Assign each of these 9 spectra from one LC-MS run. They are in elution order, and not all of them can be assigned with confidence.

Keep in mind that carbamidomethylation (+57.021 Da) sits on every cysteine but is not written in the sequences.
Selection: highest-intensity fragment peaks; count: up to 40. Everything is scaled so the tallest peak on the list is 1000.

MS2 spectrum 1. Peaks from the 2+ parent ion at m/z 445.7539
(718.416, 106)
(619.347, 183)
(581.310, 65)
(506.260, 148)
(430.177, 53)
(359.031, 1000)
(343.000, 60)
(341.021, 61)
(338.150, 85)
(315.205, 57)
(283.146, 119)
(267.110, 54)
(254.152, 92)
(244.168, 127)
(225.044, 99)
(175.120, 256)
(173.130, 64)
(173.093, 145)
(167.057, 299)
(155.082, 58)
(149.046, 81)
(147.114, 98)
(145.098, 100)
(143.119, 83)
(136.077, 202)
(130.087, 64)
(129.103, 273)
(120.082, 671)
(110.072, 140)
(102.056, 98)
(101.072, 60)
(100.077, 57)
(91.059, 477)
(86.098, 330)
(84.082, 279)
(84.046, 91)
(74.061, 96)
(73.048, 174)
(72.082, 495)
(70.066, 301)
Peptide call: ATVLTTER
Probability correct: 0.80
Not ruled out: none close
Observed mass: 889.493 Da
Fragment annotation:
72.08 → imm(V)
74.06 → imm(T)
84.05 → imm(E-H2O)
86.10 → imm(L/I)
102.06 → imm(E)
145.10 → a2
155.08 → b2-H2O
173.09 → b2
175.12 → y1
244.17 → a3
254.15 → b3-H2O
506.26 → y4
619.35 → y5
718.42 → y6

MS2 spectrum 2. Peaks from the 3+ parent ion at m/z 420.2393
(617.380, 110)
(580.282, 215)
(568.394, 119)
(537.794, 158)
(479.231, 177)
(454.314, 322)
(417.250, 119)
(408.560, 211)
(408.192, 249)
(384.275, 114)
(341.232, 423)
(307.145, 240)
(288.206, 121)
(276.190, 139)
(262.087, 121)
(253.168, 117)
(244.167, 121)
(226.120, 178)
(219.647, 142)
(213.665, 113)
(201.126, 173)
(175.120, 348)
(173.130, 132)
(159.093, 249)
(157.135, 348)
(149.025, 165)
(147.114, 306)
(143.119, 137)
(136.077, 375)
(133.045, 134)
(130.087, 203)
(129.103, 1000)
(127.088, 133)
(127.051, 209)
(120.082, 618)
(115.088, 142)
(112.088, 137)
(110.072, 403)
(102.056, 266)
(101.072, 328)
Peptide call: ALRLPQTATCK
Probability correct: 0.99
Not ruled out: none close
Modifications: only the fixed ones; Molecular formula: C53H95N17O16S; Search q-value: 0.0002; Observed mass: 1257.696 Da; Order not shown by the fragments: A1-L2
Fragment annotation:
101.07 → imm(Q)
112.09 → imm(R-NH3)
129.10 → y1-H2O
130.09 → y1-NH3
133.05 → imm(C(cam))
147.11 → y1
157.14 → a2
276.19 → b5^2
307.15 → y2
341.23 → b3
408.19 → y3
454.31 → b4
479.23 → y4
537.79 → y9^2
580.28 → y5

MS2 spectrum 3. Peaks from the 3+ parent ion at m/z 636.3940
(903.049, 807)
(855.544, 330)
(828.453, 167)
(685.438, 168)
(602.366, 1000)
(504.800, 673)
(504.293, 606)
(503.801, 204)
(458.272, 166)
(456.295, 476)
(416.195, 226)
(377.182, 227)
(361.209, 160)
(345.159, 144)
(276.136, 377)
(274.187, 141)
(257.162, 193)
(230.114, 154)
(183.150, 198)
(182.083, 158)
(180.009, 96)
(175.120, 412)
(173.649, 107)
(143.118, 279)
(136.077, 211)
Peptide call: not identified
Observed mass: 1906.160 Da

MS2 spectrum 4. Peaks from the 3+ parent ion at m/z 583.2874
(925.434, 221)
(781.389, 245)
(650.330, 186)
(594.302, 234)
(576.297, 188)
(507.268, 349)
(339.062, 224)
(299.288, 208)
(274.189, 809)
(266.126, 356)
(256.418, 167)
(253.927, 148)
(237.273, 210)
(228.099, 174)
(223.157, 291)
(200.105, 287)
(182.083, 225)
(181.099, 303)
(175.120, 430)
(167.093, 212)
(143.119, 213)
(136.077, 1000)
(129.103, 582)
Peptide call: no reliable match
Observed mass: 1746.840 Da

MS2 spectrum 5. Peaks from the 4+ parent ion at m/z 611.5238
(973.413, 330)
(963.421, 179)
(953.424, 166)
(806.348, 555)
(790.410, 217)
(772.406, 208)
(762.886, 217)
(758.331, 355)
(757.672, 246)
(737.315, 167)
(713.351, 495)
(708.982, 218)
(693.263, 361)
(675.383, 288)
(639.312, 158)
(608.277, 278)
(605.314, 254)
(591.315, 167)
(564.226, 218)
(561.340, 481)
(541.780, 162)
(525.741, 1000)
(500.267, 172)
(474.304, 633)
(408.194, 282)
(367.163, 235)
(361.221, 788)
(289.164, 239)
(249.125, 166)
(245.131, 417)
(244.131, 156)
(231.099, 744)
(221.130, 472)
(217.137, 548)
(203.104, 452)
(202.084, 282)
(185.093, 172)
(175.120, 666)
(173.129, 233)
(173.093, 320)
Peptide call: ATFGCHETYKLDGPEEAECTK
Probability correct: 0.85
Not ruled out: none close
Modifications: only the fixed ones; Molecular formula: C103H155N27O38S2; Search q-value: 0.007; Observed mass: 2442.066 Da; Order not shown by the fragments: A1-T2, F3-G13, P14-E15, A17-E18, C19-K21
Fragment annotation:
173.09 → b2
408.19 → y3
608.28 → y5
737.32 → y6
757.67 → y19^3
963.42 → y8

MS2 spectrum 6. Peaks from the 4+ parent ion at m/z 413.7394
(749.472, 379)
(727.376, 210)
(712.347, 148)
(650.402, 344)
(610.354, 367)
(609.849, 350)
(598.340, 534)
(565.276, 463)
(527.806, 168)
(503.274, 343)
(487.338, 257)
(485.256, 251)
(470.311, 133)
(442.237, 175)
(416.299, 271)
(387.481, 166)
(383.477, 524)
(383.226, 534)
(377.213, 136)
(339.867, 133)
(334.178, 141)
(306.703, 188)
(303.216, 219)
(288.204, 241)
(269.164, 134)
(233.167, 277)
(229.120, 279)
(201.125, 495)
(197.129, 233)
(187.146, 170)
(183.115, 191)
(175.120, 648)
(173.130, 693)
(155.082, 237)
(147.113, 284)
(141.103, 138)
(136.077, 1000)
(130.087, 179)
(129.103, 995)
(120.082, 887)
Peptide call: no peptide assigned
Observed mass: 1650.928 Da

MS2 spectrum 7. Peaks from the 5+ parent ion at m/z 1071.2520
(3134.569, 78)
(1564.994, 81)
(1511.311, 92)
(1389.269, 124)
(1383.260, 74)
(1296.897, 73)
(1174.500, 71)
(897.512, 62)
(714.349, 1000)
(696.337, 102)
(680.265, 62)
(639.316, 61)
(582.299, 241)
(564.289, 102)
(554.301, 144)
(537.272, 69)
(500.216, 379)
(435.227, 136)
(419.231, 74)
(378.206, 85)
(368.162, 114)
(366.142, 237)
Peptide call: not identified
Observed mass: 5351.224 Da

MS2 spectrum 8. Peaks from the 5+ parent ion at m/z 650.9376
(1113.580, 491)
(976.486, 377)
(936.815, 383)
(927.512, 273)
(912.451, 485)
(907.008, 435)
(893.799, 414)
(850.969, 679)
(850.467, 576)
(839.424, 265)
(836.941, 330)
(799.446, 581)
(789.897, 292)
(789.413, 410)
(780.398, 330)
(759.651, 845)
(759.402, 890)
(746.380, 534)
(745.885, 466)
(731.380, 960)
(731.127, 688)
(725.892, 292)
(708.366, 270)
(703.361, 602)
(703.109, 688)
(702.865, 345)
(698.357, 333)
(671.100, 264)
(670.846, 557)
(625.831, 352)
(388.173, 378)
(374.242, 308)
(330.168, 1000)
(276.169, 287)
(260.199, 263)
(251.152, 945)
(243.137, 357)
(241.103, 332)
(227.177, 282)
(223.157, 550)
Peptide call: SELLESLNKDAVKEEDSLHWQRPGDVQK
Probability correct: 0.90
Not ruled out: none close
Modifications: none; Molecular formula: C140H224N40O49; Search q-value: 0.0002; Protein match: Pregnancy zone protein (Pzp, Q61838); Observed mass: 3249.652 Da; Order not shown by the fragments: S1-L3, S6-K9, D10-V12, E14-D16, S17-L18, R22-D25, V26-K28
Fragment annotation:
330.17 → b3
374.24 → y3
625.83 → y10^2
725.89 → y12^2
746.38 → y19^3
799.45 → y7
839.42 → y14-NH3^2
893.80 → y23^3
912.45 → y15^2
927.51 → y8
936.82 → y24^3
976.49 → y16^2
1113.58 → y9

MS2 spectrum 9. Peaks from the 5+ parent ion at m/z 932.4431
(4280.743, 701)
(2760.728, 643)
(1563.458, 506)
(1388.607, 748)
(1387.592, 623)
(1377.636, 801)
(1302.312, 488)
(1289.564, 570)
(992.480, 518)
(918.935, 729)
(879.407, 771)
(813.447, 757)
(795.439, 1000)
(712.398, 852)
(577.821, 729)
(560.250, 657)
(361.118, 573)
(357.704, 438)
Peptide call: unidentified
Observed mass: 4657.179 Da

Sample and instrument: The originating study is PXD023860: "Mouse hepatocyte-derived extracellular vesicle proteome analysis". The sample was prepared from Mus musculus. Study of the proteome of extracellular vesicles released by wild-type mouse AML12 hepatocytes, examining fibronectin (FN1) as an EV constituent. EVs were purified from serum-free conditioned medium by differential ultracentrifugation and analysed by shotgun proteomics; no comparison groups are present in the deposited runs. Conditions of this sample: strain: AML12; material: extracellular vesicles from hepatocyte conditioned medium; genotype: wild type; medium: serum-free medium; time: 48 h conditioning; extract: ultracentrifugation EV pellet. Protein cleavage by trypsin. Measured on Q Exactive.